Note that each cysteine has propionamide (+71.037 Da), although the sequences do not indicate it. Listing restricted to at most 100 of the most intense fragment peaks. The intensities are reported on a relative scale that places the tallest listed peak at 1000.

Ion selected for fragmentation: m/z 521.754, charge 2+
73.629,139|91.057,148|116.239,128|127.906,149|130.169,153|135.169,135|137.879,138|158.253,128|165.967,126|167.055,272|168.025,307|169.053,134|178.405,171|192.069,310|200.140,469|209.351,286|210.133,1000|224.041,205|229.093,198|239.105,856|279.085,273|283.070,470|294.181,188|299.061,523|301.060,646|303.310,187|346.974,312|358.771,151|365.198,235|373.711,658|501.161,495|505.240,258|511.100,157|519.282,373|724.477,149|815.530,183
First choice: KAWDM[+15.9949]TFK [0.90]
Calculated monoisotopic mass: 1041.4954 Da
Matched intensity: 6%
Bond coverage: 2 of 7
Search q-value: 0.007
Order not shown by the fragments: K1-A2, W3-T6, F7-K8
What each peak is: 200.140 b2, 294.181 y2

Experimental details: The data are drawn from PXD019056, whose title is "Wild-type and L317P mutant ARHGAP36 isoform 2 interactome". Origin (species): Mus musculus. Sample details: strain: NIH-3T3; material: fibroblast cells; treatment: retroviral transduction of ARHGAP36-LAP; time: 24 hours after transduction; medium: DMEM with 10% calf serum; extract: LAP tandem affinity purification (anti-GFP and S-protein beads), on-bead digest. Digestion protease: trypsin.